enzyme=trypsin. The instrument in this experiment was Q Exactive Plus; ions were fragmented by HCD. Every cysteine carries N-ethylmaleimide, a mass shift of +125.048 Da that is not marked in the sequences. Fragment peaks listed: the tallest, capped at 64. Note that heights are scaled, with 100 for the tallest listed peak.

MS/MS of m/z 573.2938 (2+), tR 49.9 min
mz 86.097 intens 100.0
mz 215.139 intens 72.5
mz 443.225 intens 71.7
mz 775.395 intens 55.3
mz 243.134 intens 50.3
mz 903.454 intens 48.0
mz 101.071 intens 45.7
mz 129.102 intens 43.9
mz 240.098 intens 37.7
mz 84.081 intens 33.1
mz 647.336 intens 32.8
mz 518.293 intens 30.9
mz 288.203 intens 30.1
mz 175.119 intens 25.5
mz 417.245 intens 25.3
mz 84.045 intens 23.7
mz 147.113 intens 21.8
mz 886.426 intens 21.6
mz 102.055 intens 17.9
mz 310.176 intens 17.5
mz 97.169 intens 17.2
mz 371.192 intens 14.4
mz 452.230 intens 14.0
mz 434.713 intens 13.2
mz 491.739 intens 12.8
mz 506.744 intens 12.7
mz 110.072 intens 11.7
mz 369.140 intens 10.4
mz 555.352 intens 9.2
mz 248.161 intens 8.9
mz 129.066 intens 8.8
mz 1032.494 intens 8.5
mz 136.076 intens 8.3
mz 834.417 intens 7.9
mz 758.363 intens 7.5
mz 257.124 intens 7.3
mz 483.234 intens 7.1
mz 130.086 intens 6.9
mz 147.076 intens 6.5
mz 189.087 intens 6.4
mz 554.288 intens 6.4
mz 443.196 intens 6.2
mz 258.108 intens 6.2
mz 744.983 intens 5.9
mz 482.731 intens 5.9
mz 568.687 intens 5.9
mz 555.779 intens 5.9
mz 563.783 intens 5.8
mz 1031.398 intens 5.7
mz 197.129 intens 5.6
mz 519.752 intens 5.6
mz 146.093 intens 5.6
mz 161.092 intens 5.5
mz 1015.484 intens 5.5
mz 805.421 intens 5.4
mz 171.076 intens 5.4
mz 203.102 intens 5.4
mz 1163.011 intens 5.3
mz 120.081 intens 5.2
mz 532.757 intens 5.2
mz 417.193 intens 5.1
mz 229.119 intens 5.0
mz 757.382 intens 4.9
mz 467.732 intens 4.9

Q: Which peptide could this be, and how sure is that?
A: LEQQETELR (confidence 99%)

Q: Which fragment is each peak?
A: 175.119 = y1 +R, 288.203 = y2 +L, 417.245 = y3 +E, 518.293 = y4 +T, 647.336 = y5 +E, 775.395 = y6 +Q, 903.454 = y7 +Q, 452.230 = y7^2, 1032.494 = y8 +E, 243.134 = b2 +LE, 371.192 = b3 +Q, 757.382 = y6-H2O, 758.363 = y6-NH3, 886.426 = y7-NH3, 443.225 = y7-H2O^2, 215.139 = a2, 240.098 = internal EQ-H2O, 257.124 = internal QQ, 258.108 = internal EQ, 84.045 = imm. E-H2O, 86.097 = imm. L/I, 101.071 = imm. Q, 102.055 = imm. E

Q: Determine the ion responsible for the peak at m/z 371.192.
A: Assignment for m/z 371.192: b3, i.e. the first 3 residues (LEQ), charge 1+.

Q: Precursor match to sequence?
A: Against the calculated m/z of 573.2935, the error is +0.6 ppm.

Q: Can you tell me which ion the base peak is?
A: m/z 86.097 represents imm. L/I, namely the immonium ion of leucine or isoleucine.

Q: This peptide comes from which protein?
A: non-specific serine/threonine protein kinase (sti, M9PI41), residues 984 to 992.